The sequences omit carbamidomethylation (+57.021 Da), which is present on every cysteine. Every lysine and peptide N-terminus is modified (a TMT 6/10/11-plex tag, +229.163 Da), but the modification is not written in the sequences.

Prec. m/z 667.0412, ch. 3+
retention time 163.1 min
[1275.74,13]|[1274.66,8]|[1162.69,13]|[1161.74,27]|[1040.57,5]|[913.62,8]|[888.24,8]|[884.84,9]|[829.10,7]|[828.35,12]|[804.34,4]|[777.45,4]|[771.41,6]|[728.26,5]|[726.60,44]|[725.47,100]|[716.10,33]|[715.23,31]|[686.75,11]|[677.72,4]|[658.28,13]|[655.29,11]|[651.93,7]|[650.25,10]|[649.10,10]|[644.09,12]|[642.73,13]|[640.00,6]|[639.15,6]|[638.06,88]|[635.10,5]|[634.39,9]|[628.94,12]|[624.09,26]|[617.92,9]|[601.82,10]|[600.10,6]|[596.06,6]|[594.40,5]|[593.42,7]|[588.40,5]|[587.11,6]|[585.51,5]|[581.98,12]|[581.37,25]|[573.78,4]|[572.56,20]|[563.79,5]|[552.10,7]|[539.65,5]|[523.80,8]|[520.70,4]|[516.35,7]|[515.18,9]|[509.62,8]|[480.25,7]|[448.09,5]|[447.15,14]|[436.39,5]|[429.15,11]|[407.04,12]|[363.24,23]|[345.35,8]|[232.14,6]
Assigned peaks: y2 232.14; y3 345.35; y5 515.18; y7 725.47; y7^2 363.24; y10 1040.57; y10^2 520.70; y12^2 642.73; b4 644.09; b5 715.23; b8^2 523.80; b9 1161.74; b9^2 581.37; b10 1274.66; b10^2 638.06; b11^2 686.75; b13^2 771.41; b14^2 828.35; b15^2 884.84; b10-18^2 628.94; y7 iso1 726.60; b9 iso1 1162.69
Assignment: EGLDAPFSDIPLGLLGR (confident)
Mods: only the fixed ones; Elemental formula: C88[13C]4H148N21[15N]O27; Monoisotopic mass: 1998.0989 Da; Explained intensity: 56%; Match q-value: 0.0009; From protein: Leucine-rich repeat and WD repeat-containing protein 1 (PAPYR_3887, A0ABQ8UNY5); Location: 672-688; Neutral mass: 1998.102 Da; Specificity: one end was not made by the enzyme

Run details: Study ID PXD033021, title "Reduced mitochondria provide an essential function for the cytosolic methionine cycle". The sample derives from Paratrimastix pyriformis. The sample: material: cells; tmt channels: differential centrifugation subcellular fractions (LOPIT). The peptides come from proteins digested with trypsin. How were the spectra acquired? On Orbitrap Fusion, using CID. Fragments were measured at unit resolution, so match them within 0.5 m/z.